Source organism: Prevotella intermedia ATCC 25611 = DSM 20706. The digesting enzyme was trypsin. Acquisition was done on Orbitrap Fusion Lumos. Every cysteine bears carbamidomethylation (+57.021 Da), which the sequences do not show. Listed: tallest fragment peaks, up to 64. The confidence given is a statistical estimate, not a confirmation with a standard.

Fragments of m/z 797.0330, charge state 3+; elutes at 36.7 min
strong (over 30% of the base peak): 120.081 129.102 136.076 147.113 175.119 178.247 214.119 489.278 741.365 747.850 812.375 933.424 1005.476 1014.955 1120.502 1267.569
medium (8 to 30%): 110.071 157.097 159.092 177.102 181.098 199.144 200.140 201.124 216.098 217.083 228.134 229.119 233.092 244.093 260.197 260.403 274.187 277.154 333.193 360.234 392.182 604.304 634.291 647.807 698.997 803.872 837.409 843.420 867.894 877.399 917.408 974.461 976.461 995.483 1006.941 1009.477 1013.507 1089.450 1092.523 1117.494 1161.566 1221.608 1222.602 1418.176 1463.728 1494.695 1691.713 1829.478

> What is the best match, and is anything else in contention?
GVGFYNQENLFDYTHDEGKR (confident, 99%)

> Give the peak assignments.
* 110.07 = H immonium
* 120.08 = F immonium
* 129.10 = a2
* 136.08 = Y immonium
* 157.10 = b2
* 175.12 = y1
* 200.14 = internal NL-CO
* 214.12 = b3
* 216.10 = internal EN-CO
* 228.13 = internal NL
* 244.09 = internal EN
* 360.23 = y3
* 489.28 = y4
* 604.30 = y5
* 634.29 = y10(2+)
* 741.37 = y6
* 747.85 = y12(2+)
* 812.38 = y13(2+)
* 867.89 = y14-NH3(2+)
* 933.42 = y15(2+)
* 1005.48 = y8
* 1014.96 = y16(2+)
* 1120.50 = y9
* 1267.57 = y10
* 1494.70 = y12

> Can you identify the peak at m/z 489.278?
m/z 489.278 corresponds to y4, i.e. the last 4 residues (EGKR), charge 1+.

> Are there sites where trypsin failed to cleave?
1: after K19.